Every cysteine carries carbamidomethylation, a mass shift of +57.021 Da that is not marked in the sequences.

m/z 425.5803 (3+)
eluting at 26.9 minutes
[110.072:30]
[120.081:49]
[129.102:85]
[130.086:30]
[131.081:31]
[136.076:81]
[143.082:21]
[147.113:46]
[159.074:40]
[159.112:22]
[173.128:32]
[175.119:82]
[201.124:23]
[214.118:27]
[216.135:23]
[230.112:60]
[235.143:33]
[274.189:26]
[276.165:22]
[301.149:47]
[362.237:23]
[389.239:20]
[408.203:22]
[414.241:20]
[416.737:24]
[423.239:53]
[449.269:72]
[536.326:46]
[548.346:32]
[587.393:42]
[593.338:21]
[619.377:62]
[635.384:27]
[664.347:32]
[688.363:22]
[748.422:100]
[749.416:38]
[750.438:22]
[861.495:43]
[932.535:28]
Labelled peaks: 129.102 = y1-H2O, 130.086 = y1-NH3, 147.113 = y1, 173.128 = a2, 201.124 = b2, 214.118 = int AAA, 216.135 = y4-H2O 2+, 230.112 = int SAA, 301.149 = int SAAA, 362.237 = y3, 414.241 = b5, 449.269 = y4, 548.346 = y5, 619.377 = y6, 748.422 = y7, 861.495 = y8, 932.535 = y9
ID: LSAAAIEAVSSKK
ID confidence: 99%
Other possibilities: nothing close
Modified residues: none
Elemental formula: C55H99N15O19
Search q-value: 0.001
Neutral mass: 1273.719 Da
Order not fixed by the main ion series: L1-S2, S11-K12

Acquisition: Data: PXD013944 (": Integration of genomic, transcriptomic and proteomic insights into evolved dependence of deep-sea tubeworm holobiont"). Experimental condition: organism: Paraescarpia echinospica with endosymbiont; material: trophosome; setting: deep-sea cold seep. The protease here was trypsin. Instrument | LTQ Orbitrap.